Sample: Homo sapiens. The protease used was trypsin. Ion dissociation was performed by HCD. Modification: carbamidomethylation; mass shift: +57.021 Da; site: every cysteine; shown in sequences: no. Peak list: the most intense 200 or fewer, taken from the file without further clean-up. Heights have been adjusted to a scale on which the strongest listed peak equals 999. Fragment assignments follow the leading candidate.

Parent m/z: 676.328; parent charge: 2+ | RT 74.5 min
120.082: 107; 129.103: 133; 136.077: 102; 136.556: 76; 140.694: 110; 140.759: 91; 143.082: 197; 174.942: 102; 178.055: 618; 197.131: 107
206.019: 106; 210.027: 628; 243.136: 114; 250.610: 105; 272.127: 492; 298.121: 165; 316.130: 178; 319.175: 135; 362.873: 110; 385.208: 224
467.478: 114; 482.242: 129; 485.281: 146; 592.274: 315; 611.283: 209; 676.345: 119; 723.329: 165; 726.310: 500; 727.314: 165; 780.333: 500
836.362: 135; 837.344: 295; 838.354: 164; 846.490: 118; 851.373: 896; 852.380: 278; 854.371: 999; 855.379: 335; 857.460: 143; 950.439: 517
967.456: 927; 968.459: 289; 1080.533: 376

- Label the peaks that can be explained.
  319.175 y3, 482.242 y4, 611.283 y5, 726.310 y6, 854.371 y7, 967.456 y8, 1080.533 y9, 143.082 b2, 272.127 b3, 385.208 b4, 836.362 y7-H2O, 837.344 y7-NH3, 243.136 int(EL), 136.077 Imm-Y, 727.314 y6 M+1, 838.354 y7-NH3 M+1, 855.379 y7 M+1, 968.459 y8 M+1

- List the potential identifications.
  1. AAELLQDEYSGR (0.99)

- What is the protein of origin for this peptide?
  Protein misato homolog 1 (MSTO1, Q9BUK6), residues 245 to 256.

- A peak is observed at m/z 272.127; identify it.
  What appears at m/z 272.127 is b3, namely the first 3 residues (AAE), charge 1+.

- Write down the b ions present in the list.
  b2, b3 and b4.

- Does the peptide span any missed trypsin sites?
  No.